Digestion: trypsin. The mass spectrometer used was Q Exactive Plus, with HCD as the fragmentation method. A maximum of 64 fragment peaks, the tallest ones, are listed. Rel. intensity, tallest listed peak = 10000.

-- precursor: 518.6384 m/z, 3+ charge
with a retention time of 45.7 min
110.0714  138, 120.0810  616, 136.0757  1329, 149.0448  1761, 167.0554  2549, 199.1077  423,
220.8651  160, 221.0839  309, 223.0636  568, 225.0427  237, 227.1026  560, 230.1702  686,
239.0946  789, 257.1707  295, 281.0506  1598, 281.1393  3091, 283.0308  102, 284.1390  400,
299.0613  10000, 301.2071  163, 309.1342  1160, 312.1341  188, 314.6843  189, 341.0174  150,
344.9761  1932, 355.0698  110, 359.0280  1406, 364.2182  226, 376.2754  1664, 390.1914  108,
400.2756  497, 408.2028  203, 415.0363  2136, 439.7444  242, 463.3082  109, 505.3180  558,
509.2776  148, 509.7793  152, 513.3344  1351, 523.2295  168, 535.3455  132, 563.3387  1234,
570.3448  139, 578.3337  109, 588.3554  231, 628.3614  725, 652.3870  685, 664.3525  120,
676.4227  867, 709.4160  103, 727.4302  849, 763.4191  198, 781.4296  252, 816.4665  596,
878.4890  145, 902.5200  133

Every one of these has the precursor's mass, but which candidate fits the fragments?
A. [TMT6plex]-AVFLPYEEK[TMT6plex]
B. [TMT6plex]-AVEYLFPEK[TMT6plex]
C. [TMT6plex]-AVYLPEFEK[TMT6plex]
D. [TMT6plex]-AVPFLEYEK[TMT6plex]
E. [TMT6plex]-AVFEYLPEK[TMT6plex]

Answer: C

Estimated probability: 99%
Ions assigned: {"376.2754": "y1", "505.3180": "y2", "652.3870": "y3", "781.4296": "y4", "878.4890": "y5", "439.7444": "y5 2+", "301.2071": "b1", "400.2756": "b2", "563.3387": "b3", "676.4227": "b4", "902.5200": "b6", "763.4191": "y4-H2O", "535.3455": "a3", "120.0810": "Imm-F", "136.0757": "Imm-Y", "230.1702": "intact tag"}